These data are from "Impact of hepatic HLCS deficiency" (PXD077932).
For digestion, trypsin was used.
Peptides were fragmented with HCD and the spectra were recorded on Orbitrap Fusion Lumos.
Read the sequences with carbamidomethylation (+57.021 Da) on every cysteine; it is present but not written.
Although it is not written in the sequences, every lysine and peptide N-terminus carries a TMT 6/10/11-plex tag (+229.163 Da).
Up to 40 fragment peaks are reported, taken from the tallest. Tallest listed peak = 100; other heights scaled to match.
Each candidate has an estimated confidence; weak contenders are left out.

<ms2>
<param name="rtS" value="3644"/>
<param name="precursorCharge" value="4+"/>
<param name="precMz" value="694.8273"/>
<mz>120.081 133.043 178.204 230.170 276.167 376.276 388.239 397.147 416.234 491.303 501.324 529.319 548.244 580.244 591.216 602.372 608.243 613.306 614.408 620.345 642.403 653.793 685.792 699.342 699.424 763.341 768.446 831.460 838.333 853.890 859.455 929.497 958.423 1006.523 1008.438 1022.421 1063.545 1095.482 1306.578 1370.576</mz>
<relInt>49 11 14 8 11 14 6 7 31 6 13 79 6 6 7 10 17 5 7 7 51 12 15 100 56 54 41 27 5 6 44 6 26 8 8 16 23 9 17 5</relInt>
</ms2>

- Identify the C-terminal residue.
  Arginine [R].

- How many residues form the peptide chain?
  The peptide has 24 residues.

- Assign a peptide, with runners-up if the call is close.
  GELLGCFGLTEPNHGSDPGGM[Oxidation]ETR, 99%

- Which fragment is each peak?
  - y2, 276.167
- y7, 763.341
- y10, 1022.421
- y11++, 580.244
- y13, 1370.576
- y13++, 685.792
- b2, 416.234
- b3, 529.319
- b4, 642.403
- b5, 699.424
- b6, 859.455
- b7, 1006.523
- b8, 1063.545
- y7-CH4SO, 699.342
- y10-CH4SO, 958.423
- y11-CH4SO, 1095.482
- y11-CH4SO++, 548.244
- y13-CH4SO, 1306.578
- y13-CH4SO++, 653.793
- a2, 388.239
- a3, 501.324
- a4, 614.408
- a6, 831.460
- internal HGSD, 397.147
- internal PNHGSD, 608.243
- Imm-F, 120.081
- Imm-C(cam), 133.043
- tag ion, 230.170

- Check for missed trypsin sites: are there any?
  No, none.

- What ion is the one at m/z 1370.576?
  That peak, m/z 1370.576, is y13: the last 13 residues (PNHGSDPGGMETR), charge 1+.

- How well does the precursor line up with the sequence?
  Using the theoretical m/z of 694.8272, one obtains an error of +0.2 ppm.

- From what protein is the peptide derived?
  Glutaryl-CoA dehydrogenase, mitochondrial (Gcdh, Q60759), residues 171 to 194.